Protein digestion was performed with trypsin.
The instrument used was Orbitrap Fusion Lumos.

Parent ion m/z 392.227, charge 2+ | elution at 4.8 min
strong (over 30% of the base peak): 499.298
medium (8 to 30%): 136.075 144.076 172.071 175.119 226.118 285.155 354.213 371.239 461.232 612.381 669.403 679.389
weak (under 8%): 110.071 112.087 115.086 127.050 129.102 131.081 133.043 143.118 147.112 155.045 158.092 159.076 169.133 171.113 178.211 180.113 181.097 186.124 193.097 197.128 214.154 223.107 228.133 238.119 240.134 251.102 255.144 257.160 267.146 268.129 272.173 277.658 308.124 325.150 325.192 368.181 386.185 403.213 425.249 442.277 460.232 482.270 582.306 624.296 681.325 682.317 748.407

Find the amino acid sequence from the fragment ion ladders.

Taking the precursor at m/z 392.227 with its charge of 2+, we get a neutral mass of 782.439 Da.

For the y series, read from the C-terminus and start from water plus a proton (19.018):
y1 175.119: +156.101 = R
y3 371.239: +196.120 = possibly P + V (order not shown)
y4 442.277: +71.038 = A
y5 499.298: +57.021 = G
y6 612.381: +113.083 = L/I
y7 669.403: +57.022 = G
End of the y ladder to MH+: 114.04 = N

Start at 1.007 (a proton) and follow the b series from the N-terminus:
b2 172.071: +171.064 = possibly G + N (order not shown)
b3 285.155: +113.084 = L/I

So far the sequence reads NGLGA[196.120]R, with masses in place of the unread parts. I and L are not distinguished.

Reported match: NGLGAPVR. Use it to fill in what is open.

196.120 = PV (calculated 196.121)
Its calculated mass is 782.440 Da, and the precursor gives 782.439.

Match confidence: firm, 99%
Interpreted peaks: [(499.298, "y5+"), (172.071, "b2+"), (371.239, "y3+"), (354.213, "y3-NH3+"), (175.119, "y1+"), (144.076, "a2+"), (612.381, "y6+"), (669.403, "y7+"), (226.118, "int GAP"), (285.155, "b3+"), (442.277, "y4+"), (268.129, "b3-NH3+"), (169.133, "int PV-CO"), (197.128, "int PV"), (143.118, "int GL-CO"), (267.146, "b3-H2O+"), (171.113, "int GL"), (482.270, "y5-NH3+"), (257.160, "a3+"), (158.092, "y1-NH3+"), (325.150, "b4-NH3+"), (425.249, "y4-NH3+"), (155.045, "b2-NH3+"), (228.133, "int GLG"), (112.087, "immonium R-NH3")]